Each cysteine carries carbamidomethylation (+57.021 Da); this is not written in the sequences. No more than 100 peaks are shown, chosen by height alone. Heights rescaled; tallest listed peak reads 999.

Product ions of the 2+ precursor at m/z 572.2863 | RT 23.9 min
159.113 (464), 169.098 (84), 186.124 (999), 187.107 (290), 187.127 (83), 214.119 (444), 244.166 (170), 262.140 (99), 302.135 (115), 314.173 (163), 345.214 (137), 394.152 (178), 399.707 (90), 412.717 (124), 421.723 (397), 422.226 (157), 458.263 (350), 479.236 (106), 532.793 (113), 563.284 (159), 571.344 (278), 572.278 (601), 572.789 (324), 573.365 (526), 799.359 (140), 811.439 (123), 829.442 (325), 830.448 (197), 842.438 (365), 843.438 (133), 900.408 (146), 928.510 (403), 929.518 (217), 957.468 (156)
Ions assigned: {"159.11": "a2", "169.10": "b2-H2O", "187.11": "b2", "244.17": "y2", "302.14": "b3", "345.21": "y3", "412.72": "y7-H2O(2+)", "421.72": "y7(2+)", "422.23": "y7(2+)+i", "479.24": "y8(2+)", "563.28": "parent-H2O(2+)", "799.36": "b7", "842.44": "y7", "843.44": "y7+i", "900.41": "b8", "957.47": "y8"}
Candidates:
* SVDPERDTPK, probability 0.75

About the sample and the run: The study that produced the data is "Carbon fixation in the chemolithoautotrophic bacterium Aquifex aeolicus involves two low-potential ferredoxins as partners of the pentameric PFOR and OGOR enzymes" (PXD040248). The biological material was derived from Aquifex aeolicus. Sample details: strain: VF5; material: cells; medium: SME mineral medium with thiosulfate under H2/CO2; time: late exponential phase; extract: total protein extract (5% SDS), S-Trap digestion. Protease: trypsin. The mass spectrometer used was Q Exactive, with HCD as the fragmentation method.